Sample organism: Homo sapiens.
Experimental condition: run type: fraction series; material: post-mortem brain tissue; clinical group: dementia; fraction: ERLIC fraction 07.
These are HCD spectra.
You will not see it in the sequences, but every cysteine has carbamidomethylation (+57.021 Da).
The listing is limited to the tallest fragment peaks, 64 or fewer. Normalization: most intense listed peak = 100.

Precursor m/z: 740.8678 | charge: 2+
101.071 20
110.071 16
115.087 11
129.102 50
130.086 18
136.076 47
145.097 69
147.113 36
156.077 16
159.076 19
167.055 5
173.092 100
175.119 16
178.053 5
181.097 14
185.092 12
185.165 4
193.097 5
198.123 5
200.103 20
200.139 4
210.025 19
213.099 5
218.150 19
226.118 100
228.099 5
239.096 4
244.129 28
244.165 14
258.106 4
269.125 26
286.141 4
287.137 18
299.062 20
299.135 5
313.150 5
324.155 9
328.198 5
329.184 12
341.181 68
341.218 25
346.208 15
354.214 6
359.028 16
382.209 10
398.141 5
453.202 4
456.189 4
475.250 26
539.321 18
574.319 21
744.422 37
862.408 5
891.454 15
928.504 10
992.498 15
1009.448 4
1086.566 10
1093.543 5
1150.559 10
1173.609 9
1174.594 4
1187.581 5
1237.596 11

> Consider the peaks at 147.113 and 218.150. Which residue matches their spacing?
The two peaks differ by 71.037; this matches alanine (A), residue mass 71.037.

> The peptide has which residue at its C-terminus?
The residue is lysine (K).

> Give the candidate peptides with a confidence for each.
TAASGTTM[+15.9949]GLVEQAK - very high

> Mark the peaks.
{"147.113": "y1", "218.150": "y2", "346.208": "y3", "475.250": "y4", "574.319": "y5", "744.422": "y7", "891.454": "y8", "992.498": "y9", "1093.543": "y10", "1237.596": "y12", "173.092": "b2", "244.129": "b3", "129.102": "y1-H2O", "130.086": "y1-NH3", "200.139": "y2-H2O", "328.198": "y3-H2O", "329.184": "y3-NH3", "928.504": "y9-CH4SO", "1173.609": "y12-CH4SO", "226.118": "b3-H2O", "313.150": "b4-H2O", "145.097": "a2", "159.076": "internal AS", "200.103": "internal QA", "258.106": "internal EQ", "287.137": "internal AASG", "101.071": "imm(Q)"}

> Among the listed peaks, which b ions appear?
b2 and b3.

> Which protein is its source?
Calcium/calmodulin-dependent protein kinase type II subunit beta (CAMK2B, Q13554), residues 328 to 342.

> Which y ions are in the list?
y1, y2, y3, y4, y5, y7, y8, y9, y10 and y12.